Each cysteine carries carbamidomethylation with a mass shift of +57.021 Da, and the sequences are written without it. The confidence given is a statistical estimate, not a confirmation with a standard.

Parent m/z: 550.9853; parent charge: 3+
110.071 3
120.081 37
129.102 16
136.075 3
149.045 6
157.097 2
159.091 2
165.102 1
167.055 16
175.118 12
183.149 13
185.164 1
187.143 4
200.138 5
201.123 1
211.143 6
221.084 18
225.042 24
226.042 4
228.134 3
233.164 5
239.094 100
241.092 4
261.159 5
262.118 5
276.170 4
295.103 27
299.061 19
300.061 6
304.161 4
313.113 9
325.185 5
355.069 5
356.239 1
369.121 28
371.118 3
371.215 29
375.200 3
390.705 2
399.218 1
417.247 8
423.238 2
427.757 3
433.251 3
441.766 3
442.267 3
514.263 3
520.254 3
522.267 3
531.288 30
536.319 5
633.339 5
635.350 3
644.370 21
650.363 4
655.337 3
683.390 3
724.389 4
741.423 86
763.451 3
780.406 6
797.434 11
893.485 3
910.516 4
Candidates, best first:
1) FKFLFNLPLNIER - 0.99
Mods: none
Precursor mass error: +2.9 ppm
Bond coverage: 11 of 12
Protein: Exocyst complex component 2 (EXOC2, Q96KP1)
Protein positions: 280-292
Taxon: Homo sapiens
Neutral mass: 1649.934 Da
Peak labels: imm(F) = 120.081, y1 = 175.118, LP-CO internal = 183.149, NL-CO internal = 200.138, LP internal = 211.143, NL internal = 228.134, FL-CO internal = 233.164, FL internal = 261.159, FN internal = 262.118, b2 = 276.170, y2 = 304.161, NLP internal = 325.185, y6++ = 371.215, LFN internal = 375.200, b6-NH3++ = 390.705, b6++ = 399.218, y3 = 417.247, b3 = 423.238, y7++ = 427.757, y4-NH3 = 514.263, FLFN internal = 522.267, y4 = 531.288, b4 = 536.319, y5 = 644.370, b5 = 683.390, y6 = 741.423, b6-NH3 = 780.406, b6 = 797.434, b7-NH3 = 893.485, b7 = 910.516

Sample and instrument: The sample analysed here came from Homo sapiens. Sample conditions: extract: K-GG peptide immunoprecipitation; dose: 10 mg protein input. The proteins were cleaved with trypsin. Peptide fragmentation: HCD.